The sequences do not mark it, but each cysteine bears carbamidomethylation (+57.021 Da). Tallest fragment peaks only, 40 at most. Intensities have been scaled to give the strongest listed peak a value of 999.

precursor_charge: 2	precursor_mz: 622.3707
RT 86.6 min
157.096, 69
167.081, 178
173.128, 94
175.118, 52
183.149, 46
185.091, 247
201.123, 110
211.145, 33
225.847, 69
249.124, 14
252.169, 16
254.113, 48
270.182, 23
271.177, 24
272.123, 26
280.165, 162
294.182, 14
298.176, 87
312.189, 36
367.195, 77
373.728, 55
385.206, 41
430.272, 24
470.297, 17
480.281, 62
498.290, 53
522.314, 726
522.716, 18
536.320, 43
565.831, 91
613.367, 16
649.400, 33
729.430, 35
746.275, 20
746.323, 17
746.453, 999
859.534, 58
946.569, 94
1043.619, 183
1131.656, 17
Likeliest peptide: ISPSIPITFLR - 0.99
Elemental formula: C59H98N14O15; Calculated mass: 1242.7336 Da; Mass error: -5.4 ppm; Matched intensity: 96%; Cleavages seen: 8 of 10; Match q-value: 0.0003; Neutral mass: 1242.727 Da; Cleavage: one end was not made by the enzyme
Peak identities: 157.096 is internal-SP-CO | 167.081 is internal-SP-H2O | 173.128 is a2 | 175.118 is y1 | 183.149 is internal-IP-CO | 185.091 is internal-SP | 201.123 is b2 | 211.145 is internal-IP | 249.124 is internal-TF | 254.113 is internal-SPS-H2O | 270.182 is a3 | 271.177 is y2-NH3 | 272.123 is internal-SPS | 280.165 is b3-H2O | 294.182 is internal-PIT-H2O | 298.176 is b3 | 312.189 is internal-PIT | 367.195 is b4-H2O | 373.728 is y6^2+ | 385.206 is b4 | 430.272 is y7^2+ | 470.297 is a5 | 480.281 is b5-H2O | 498.290 is b5 | 522.314 is y9^2+ | 536.320 is y4 | 565.831 is y10^2+ | 613.367 is p-H2O^2+ | 649.400 is y5 | 729.430 is y6-NH3 | 746.453 is y6 | 859.534 is y7 | 946.569 is y8 | 1043.619 is y9

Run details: Material from Homo sapiens was analysed. Protein cleavage by trypsin. Instrument = Q Exactive; fragmentation = HCD.